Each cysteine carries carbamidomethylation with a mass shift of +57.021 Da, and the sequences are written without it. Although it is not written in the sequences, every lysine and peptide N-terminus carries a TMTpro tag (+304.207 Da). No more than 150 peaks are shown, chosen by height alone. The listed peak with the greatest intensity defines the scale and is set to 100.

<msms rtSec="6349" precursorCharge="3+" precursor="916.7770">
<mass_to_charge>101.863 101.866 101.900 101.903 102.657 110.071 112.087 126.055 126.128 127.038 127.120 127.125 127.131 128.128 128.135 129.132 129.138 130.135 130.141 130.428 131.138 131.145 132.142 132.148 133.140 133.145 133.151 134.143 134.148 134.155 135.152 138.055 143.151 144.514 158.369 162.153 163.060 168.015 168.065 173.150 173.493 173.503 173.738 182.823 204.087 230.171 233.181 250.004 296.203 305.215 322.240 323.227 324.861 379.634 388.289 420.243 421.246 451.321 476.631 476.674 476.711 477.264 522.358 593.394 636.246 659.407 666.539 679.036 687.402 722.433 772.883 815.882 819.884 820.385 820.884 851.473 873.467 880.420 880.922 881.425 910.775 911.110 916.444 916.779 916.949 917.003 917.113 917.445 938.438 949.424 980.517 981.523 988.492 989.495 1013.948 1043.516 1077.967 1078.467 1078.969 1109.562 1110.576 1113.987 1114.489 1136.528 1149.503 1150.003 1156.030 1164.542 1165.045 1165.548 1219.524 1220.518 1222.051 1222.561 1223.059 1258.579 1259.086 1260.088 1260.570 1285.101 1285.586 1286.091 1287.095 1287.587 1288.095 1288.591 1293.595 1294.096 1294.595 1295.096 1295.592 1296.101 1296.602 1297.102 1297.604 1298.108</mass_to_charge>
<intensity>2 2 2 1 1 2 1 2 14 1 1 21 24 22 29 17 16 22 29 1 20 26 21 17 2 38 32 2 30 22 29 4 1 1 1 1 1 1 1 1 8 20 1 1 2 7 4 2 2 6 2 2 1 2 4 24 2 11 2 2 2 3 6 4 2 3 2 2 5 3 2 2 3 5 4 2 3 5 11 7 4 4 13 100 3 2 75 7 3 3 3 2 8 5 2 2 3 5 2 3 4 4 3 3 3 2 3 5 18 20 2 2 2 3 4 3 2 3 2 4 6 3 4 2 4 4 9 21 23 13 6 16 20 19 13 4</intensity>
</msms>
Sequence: DGPLGEDSERYDEEEEAAK with an M+1 precursor [fair, 70%] or another sequence or form [speculative, 30%]
Matched peaks: precursor^3+i at 916.78 | precursor^3+2i at 917.11 | reporter at 133.15 | reporter at 133.15 | reporter at 134.15 | reporter at 130.14 | reporter at 128.14 | reporter at 135.15 | reporter at 131.15 | reporter at 127.13 | b1 at 420.24 | reporter at 128.13 | reporter at 134.16 | reporter at 130.14 | reporter at 132.14 | reporter at 127.13 | reporter at 131.14 | y18^2+2i at 1165.55 | y18^2+i at 1165.05 | reporter at 132.15 | reporter at 129.13 | reporter at 129.14 | reporter at 126.13 | precursor^3 at 916.44 | y1 at 451.32 | y12^2+i at 880.92 | b7 at 988.49 | precursor^3+3i at 917.45 | y12^2+2i at 881.43 | y2 at 522.36 | intact tag at 305.22 | b7+i at 989.50 | b16^2+i at 1078.47 | y18^2 at 1164.54 | y12^2 at 880.42 | b12^2+i at 820.39 | b4 at 687.40 | precursor-NH3^3 at 910.78 | y7+i at 1110.58 | b12^2+2i at 820.88 | y3 at 593.39 | precursor-NH3^3+i at 911.11 | y18-NH3^2 at 1156.03 | b12^2 at 819.88 | b6 at 873.47 | y4 at 722.43 | a4 at 659.41 | y7 at 1109.56 | y6 at 980.52 | b16^2 at 1077.97 | b2 at 477.26 | b16^2+2i at 1078.97 | y6+i at 981.52 | reporter at 133.14 | reporter at 134.14 | y5 at 851.47 | b1+i at 421.25 | reporter at 127.12 | immonium R-NH3 at 112.09

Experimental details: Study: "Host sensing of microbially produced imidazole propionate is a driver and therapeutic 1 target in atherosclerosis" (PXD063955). The material is from Mus musculus. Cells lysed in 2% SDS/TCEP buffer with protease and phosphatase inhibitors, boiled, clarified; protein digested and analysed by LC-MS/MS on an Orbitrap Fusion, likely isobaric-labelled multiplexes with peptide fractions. Peptides were generated by digestion with trypsin. MS2 spectra: HCD, acquired on Orbitrap Fusion.